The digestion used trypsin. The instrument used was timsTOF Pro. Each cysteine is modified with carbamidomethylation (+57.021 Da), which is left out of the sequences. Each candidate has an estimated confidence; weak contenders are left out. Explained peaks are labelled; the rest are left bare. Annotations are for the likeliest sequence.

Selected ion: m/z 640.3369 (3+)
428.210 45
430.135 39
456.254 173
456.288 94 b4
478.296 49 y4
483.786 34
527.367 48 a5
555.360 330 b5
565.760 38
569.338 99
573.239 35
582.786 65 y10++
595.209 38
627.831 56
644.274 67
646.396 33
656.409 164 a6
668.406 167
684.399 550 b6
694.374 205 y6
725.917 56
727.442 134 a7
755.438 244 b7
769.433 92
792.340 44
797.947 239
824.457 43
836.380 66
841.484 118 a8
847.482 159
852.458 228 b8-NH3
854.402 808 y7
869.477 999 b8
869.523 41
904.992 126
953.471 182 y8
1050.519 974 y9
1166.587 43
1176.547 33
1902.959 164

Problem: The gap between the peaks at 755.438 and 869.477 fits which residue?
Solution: Gap: 114.039 | Match: asparagine (N) | Residue mass: 114.043

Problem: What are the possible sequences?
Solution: RVSLVEANPVCTDAFLK
How sure: almost certain
Could also be: none

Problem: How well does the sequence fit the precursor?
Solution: Referenced to the computed m/z of 640.3400, the error is -4.9 ppm.